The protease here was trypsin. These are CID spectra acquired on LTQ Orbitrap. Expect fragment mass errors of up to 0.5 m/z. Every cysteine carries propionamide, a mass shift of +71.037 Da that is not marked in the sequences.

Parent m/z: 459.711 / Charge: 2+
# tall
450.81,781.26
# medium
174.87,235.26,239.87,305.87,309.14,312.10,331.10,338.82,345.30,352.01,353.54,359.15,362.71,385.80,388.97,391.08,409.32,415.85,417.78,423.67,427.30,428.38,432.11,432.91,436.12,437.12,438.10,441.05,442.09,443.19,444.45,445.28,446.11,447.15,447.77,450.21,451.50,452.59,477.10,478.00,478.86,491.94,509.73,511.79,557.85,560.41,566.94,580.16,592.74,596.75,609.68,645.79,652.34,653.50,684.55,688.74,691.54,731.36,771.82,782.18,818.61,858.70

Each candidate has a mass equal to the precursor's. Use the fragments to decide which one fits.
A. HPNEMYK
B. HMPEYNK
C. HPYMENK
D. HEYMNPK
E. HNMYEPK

A.

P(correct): 0.95
Marked peaks:
* 331.10 = b3-18
* 391.08 = y6^2+
* 441.05 = y3
* 450.81 = p-18^2+
* 781.26 = y6
* 782.18 = y6 13C